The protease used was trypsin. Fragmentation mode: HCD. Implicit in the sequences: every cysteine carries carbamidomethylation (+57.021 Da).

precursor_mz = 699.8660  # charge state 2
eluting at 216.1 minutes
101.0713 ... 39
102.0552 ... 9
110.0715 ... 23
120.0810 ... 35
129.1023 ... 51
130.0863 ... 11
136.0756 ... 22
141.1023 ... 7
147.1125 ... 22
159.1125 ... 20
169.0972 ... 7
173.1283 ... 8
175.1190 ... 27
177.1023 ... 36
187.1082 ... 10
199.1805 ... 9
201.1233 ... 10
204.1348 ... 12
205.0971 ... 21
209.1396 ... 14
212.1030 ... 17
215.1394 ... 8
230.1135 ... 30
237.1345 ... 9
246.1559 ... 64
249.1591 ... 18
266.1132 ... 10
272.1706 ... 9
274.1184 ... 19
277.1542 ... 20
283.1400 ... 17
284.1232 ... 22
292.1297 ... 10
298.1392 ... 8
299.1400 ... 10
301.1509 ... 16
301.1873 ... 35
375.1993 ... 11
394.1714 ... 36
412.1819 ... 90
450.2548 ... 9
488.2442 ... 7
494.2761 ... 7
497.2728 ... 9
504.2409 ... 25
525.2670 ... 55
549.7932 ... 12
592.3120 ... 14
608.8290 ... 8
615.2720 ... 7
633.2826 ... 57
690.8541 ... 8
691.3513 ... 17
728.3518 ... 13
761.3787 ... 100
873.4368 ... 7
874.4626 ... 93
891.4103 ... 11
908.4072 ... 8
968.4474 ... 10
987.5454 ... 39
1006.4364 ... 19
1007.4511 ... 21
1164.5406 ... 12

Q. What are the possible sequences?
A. [-17.0265]-QATQLLKEEEAR
Posterior probability: 99%
Next best: none in contention

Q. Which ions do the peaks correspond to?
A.
mz,ion
101.0713,Imm-Q
102.0552,Imm-E
175.1190,y1
212.1030,int(TQ-H2O)
230.1135,int(TQ)
246.1559,y2
266.1132,b3-H2O
283.1400,int(ATQ-H2O)
284.1232,b3
301.1509,int(ATQ)
375.1993,y3
394.1714,b4-H2O
412.1819,b4
494.2761,y8²⁺
497.2728,a5
504.2409,y4
525.2670,b5
549.7932,y9-NH3²⁺
608.8290,y10²⁺
615.2720,y5-H2O
633.2826,y5
690.8541,precursor-H2O²⁺
691.3513,precursor-NH3²⁺
761.3787,y6
874.4626,y7
987.5454,y8

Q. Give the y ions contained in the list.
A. y1, y2, y3, y4, y5, y6, y7, y8 and y10.

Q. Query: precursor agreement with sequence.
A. With a calculated m/z of 699.8648, the error comes to +1.7 ppm.